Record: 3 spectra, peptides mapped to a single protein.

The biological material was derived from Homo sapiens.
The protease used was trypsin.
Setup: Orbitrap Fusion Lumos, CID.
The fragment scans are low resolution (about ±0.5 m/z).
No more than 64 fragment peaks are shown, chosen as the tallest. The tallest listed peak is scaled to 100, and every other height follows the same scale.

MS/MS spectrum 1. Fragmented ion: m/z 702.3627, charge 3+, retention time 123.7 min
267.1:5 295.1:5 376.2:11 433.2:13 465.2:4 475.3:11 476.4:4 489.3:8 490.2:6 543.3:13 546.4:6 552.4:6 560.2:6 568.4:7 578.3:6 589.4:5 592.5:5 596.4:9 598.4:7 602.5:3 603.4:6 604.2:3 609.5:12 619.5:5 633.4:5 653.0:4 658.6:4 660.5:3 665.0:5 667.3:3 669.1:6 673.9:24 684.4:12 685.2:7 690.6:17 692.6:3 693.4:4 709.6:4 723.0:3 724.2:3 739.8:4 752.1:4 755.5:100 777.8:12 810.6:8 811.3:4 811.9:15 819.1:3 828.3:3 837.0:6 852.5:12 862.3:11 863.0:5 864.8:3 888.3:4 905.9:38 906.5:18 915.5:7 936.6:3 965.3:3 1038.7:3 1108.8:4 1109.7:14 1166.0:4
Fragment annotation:
  376.2 y1 +K[TMT6plex]
  433.2 y2 +G
  546.4 y3 +L
  552.4 y7(2+)
  609.5 y8(2+) +N
  673.9 y9(2+) +E
  755.5 y10(2+) +Y
  811.9 y11(2+) +L
  862.3 y12(2+) +T
  905.9 y13(2+) +S
  295.1 b2 +FF
  596.4 b5 +STL
  888.3 b7 +YE
  837.0 b13(2+)
  465.2 b4-H2O
  578.3 b5-H2O
  267.1 a2
Rank 1: FFSTLYENC[Carbamidomethyl]FHILGK[TMT6plex] (prob. 0.99)

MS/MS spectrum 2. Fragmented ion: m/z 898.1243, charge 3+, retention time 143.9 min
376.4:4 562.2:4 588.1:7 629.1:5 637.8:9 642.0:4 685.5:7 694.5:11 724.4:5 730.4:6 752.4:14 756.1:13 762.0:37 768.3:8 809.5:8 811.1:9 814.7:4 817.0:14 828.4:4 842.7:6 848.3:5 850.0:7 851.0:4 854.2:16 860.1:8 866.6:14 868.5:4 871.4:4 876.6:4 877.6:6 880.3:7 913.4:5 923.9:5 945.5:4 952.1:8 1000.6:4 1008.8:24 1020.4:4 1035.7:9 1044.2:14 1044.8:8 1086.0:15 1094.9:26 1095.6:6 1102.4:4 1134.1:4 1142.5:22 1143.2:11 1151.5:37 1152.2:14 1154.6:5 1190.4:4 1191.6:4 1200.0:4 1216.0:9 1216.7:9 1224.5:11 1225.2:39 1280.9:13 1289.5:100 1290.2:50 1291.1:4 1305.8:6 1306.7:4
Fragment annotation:
  1190.4 y12
  1305.8 y13 +D
  945.5 b6
  637.8 b9(2+) +TEV
  694.5 b10(2+) +L
  866.6 b13(2+) +DND
  952.1 b16(2+) +GGG
  1008.8 b17(2+) +L
  1044.2 b18(2+) +A
  1094.9 b19(2+) +T
  1151.5 b20(2+) +I
  1224.5 b21(2+) +F
  1289.5 b22(2+) +E
  1216.0 b21-H2O(2+) or b21-NH3(2+)
  1306.7 y13+i
Rank 1: TK[TMT6plex]PM[Oxidation]LETEVLDNDGGGLATIFEP (prob. 0.99)

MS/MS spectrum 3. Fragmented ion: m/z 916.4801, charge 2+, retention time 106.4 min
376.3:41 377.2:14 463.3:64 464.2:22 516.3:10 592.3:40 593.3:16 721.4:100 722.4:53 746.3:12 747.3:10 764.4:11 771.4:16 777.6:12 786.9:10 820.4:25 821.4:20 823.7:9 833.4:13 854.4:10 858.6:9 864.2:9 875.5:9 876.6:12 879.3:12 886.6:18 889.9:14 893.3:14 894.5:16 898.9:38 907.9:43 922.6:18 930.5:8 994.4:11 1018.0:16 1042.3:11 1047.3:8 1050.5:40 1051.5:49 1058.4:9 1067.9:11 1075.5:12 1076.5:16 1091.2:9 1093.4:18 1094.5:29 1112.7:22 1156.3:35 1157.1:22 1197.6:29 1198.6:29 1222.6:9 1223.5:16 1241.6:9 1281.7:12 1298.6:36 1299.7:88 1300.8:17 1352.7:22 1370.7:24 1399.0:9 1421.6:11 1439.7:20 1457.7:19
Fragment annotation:
  376.3 y1 +K[TMT6plex]
  463.3 y2 +S
  592.3 y3 +E
  721.4 y4 +E
  820.4 y5 +V
  1050.5 y7 +ET
  1197.6 y8 +F
  1298.6 y9 +T
  516.3 b5-H2O
  764.4 b7-H2O
  994.4 b9-H2O
  1093.4 b10-H2O
  1222.6 b11-H2O
  907.9 precursor-H2O(2+)
  377.2 y1+i
  464.2 y2+i
  593.3 y3+i
  722.4 y4+i
Rank 1: LFSSVTFETVEESK[TMT6plex] (prob. 0.99)

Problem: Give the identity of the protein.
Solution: Exportin-5 (XPO5, Q9HAV4).

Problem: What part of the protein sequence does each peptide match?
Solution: LFSSVTFETVEESK (577-590), FFSTLYENCFHILGK (839-853), TKPMLETEVLDNDGGGLATIFEP (1182-1204).

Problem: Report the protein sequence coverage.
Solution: 52 of the 1204 residues, or 4%.